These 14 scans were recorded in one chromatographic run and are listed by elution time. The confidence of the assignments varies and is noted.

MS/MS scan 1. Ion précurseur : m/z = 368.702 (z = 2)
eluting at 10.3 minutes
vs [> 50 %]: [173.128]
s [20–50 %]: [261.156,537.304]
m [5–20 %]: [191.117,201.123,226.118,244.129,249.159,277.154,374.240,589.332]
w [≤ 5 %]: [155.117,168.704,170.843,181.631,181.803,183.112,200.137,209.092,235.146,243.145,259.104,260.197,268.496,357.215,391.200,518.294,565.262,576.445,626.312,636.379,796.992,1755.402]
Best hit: FAGSNLK
Match probability: 75%
Observed mass: 735.389 Da
Peaks accounted for: a2+ (191.12) | y2+ (260.20) | y3-NH3+ (357.22) | y3+ (374.24) | y5+ (518.29) | y6+ (589.33)

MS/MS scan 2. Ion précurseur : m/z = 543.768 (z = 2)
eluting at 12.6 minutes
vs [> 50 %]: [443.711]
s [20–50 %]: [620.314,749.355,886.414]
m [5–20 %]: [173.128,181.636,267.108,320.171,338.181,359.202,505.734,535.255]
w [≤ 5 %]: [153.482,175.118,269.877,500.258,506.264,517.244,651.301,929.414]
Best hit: no confident match
Observed mass: 1085.521 Da

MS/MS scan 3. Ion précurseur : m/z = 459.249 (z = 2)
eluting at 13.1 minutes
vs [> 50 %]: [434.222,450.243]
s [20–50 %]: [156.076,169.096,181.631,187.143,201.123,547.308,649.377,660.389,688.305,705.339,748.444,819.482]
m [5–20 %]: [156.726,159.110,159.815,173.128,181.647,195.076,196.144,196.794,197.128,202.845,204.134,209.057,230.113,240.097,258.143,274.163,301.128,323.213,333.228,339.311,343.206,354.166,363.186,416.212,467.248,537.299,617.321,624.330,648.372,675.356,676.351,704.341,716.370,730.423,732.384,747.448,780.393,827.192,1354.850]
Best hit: QELLASEK
Match probability: 95%
Modified residues: none
Theoretical neutral mass: 916.4866 Da
Explained intensity: 36%
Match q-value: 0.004
Protein: ATP-dependent RNA helicase DBP9 (DBP9, Q06218)
Species: Saccharomyces cerevisiae
Observed mass: 916.483 Da
Residues the ladder does not order: Q1-E2, S6-K8
Peaks accounted for: a2+ (230.11) | b2-H2O+ (240.10) | y2-H2O+ (258.14) | b3-NH3+ (354.17) | y3+ (363.19) | y4-H2O+ (416.21) | y4+ (434.22) | precursor-H2O++ (450.24) | b4-NH3+ (467.25) | b5-H2O+ (537.30) | y5+ (547.31) | b6-H2O+ (624.33) | y6+ (660.39)

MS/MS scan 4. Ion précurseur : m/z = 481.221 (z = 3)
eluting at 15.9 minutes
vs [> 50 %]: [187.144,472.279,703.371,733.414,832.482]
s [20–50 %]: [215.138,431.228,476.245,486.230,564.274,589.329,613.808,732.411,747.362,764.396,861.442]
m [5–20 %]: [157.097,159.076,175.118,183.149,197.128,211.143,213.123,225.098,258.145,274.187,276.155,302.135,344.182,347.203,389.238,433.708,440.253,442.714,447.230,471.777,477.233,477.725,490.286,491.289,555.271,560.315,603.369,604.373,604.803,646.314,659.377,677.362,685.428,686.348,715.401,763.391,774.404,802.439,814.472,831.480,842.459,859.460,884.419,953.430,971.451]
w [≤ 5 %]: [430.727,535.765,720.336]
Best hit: VNGM[+15.9949]YSHIYGER
Match probability: 60%
Observed mass: 1440.641 Da
Peaks accounted for: y1+ (175.12) | y6+ (774.40)
Apparently also in the isolation window: KVEITLEK/2 at m/z 480.29, with y2+ (276.16) | y3+ (389.24) | y4+ (490.29) | y5+ (603.37) | y6+ (732.41) | y7+ (831.48)

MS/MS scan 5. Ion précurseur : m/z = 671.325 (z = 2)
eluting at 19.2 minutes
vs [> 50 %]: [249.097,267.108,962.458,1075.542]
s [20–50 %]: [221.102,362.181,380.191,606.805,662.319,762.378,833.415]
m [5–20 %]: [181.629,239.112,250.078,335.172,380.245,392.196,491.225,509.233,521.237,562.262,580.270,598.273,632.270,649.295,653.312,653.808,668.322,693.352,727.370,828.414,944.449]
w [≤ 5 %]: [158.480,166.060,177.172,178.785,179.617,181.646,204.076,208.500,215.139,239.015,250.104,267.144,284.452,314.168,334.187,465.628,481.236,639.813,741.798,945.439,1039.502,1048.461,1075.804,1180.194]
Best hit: EHLEALQEGGMK
Match probability: 99%
Modified residues: none
Theoretical neutral mass: 1340.6395 Da
Explained intensity: 82%
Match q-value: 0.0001
Protein: Nucleus-vacuole junction protein 2 (NVJ2, Q06833)
Species: Saccharomyces cerevisiae
Observed mass: 1340.635 Da
Residues the ladder does not order: G10-M11
Peaks accounted for: a2+ (239.11) | b2-H2O+ (249.10) | b2+ (267.11) | internal LEA (314.17) | y3+ (335.17) | b3-H2O+ (362.18) | b3+ (380.19) | y4+ (392.20) | a4+ (481.24) | b4-H2O+ (491.23) | b4+ (509.23) | y5+ (521.24) | b5-H2O+ (562.26) | b5+ (580.27) | b11++ (598.27) | y11++ (606.81) | y6-NH3+ (632.27) | y6+ (649.30) | precursor-H2O++ (662.32) | b6+ (693.35) | y7+ (762.38) | y8+ (833.42) | y9-H2O+ (944.45) | y9-NH3+ (945.44) | y9+ (962.46) | y10+ (1075.54)

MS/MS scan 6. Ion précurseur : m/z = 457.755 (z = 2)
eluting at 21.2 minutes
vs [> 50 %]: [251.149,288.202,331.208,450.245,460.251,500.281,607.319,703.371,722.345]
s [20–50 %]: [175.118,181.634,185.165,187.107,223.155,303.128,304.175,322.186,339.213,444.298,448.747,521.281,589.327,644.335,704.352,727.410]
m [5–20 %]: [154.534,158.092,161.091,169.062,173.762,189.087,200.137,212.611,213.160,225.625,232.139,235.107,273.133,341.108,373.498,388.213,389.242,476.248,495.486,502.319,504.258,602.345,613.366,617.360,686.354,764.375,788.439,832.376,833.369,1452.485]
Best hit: unknown
Observed mass: 913.495 Da

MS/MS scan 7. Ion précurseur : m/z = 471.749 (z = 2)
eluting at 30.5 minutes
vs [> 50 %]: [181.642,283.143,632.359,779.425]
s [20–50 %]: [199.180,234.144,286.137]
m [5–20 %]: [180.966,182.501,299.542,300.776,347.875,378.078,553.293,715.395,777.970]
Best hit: YFADVISK
Match probability: 75%
Observed mass: 941.483 Da
Peaks accounted for: y2+ (234.14) | a2+ (283.14) | y6+ (632.36) | y7+ (779.43)

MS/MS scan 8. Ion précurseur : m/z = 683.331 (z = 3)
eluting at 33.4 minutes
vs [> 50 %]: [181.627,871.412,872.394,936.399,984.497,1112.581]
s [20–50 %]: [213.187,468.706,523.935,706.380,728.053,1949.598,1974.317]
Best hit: DLRVEEEIKPLDDM[+15.9949]DSK
Match probability: 60%
Observed mass: 2046.971 Da
Peaks accounted for: y8++ (468.71) | b7+ (871.41) | y8-CH4SO+ (872.39) | y8+ (936.40) | b8+ (984.50) | b9+ (1112.58)

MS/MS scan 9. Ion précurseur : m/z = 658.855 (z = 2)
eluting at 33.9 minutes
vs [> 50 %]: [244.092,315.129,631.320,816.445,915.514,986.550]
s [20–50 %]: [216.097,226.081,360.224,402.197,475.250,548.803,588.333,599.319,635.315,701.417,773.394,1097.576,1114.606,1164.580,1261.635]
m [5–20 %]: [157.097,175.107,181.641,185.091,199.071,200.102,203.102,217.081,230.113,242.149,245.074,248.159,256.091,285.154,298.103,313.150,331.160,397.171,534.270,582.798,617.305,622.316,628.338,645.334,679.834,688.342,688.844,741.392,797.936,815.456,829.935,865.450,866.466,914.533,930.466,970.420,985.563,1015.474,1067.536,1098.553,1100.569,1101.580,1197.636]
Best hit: no confident match
Observed mass: 1315.695 Da
Seems to contain ions of: NEALGLNPPHGLDM[+15.9949]HITK/3 at m/z 658.33, with b2+ (244.09) | y2+ (248.16) | b3+ (315.13) | y8+ (930.47) | y9+ (1067.54) | y10+ (1164.58) | y11+ (1261.64)

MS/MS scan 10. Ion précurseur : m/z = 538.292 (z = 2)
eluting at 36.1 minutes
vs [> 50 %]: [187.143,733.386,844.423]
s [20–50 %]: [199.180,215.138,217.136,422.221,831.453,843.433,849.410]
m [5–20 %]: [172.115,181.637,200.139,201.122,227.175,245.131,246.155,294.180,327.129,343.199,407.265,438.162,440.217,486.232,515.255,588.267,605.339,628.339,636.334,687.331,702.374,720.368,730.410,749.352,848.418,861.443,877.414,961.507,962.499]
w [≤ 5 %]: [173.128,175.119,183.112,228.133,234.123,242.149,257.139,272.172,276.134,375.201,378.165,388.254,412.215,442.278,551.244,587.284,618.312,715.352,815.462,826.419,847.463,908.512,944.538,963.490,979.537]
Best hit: TIQPNDLFK
Match probability: 75%
Observed mass: 1074.569 Da
Peaks accounted for: a2+ (187.14) | b2+ (215.14) | internal IQ (242.15) | y2+ (294.18) | internal PND (327.13) | b3+ (343.20) | y3+ (407.27) | y7-H2O++ (422.22) | internal PNDL (440.22) | internal PNDLF (587.28) | y5+ (636.33) | y6+ (733.39) | y7-H2O+ (843.43) | y7-NH3+ (844.42) | y7+ (861.44)

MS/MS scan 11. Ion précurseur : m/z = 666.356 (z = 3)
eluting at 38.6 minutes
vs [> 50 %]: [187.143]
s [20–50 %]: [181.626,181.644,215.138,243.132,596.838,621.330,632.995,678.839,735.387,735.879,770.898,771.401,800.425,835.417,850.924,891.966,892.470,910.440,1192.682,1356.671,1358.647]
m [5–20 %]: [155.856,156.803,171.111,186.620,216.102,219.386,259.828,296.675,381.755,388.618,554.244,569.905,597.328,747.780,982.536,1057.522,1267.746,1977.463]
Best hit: no peptide assigned
Observed mass: 1996.046 Da

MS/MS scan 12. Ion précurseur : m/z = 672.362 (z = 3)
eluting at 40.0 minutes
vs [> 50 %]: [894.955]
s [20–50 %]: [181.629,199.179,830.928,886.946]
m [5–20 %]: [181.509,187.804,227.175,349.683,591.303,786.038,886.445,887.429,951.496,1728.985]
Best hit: none found
Observed mass: 2014.064 Da

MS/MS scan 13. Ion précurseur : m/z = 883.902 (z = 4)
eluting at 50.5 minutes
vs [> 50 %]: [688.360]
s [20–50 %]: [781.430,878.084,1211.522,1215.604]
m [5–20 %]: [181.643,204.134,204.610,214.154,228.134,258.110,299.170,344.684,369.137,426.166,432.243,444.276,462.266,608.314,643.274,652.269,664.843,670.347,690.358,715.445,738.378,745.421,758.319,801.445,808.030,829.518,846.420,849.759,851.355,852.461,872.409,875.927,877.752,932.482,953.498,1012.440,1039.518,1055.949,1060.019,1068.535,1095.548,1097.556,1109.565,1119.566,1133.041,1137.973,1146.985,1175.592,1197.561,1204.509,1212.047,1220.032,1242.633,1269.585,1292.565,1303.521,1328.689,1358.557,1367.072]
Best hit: QQAYYISEQTSHHPPEC[+57.0215]AYFYMIPESSIR
Match probability: 90%
Modified residues: carbamidomethylation on C17
Theoretical neutral mass: 3531.5864 Da
Explained intensity: 26%
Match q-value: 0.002
Protein: Oxysterol-binding protein homolog 6 (OSH6, Q02201)
Species: Saccharomyces cerevisiae
Observed mass: 3531.579 Da
Residues the ladder does not order: Q1-Q9, T10-F20, P24-E25, S26-R29
Peaks accounted for: y6++ (344.68) | y4+ (462.27) | y6-H2O+ (670.35) | y6+ (688.36) | y7+ (801.45) | y20+++ (808.03) | y8+ (932.48) | b18-NH3++ (1055.95) | y9+ (1095.55)
Apparently also in the isolation window: QEQGEGETFDTVIFDTAPTGHTLR/3 at m/z 883.75, with b2+ (258.11) | y7+ (781.43) | y8+ (852.46) | y10+ (1068.54) | y11+ (1215.60) | y12+ (1328.69)

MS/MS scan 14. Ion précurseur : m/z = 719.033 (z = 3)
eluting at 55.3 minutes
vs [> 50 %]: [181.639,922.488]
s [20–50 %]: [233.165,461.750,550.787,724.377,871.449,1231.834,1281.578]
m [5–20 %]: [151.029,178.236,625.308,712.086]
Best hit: ITMHAAVFTNFPDVTVTYK
Match probability: 60%
Observed mass: 2154.077 Da
Peaks accounted for: y8++ (461.75) | b6+ (625.31) | b7+ (724.38) | b8+ (871.45) | y8+ (922.49)

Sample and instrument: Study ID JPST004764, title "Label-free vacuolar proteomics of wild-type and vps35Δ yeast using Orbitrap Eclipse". The specimen is from Saccharomyces cerevisiae. Peptides were generated by digestion with trypsin. Setup: Orbitrap Eclipse, HCD.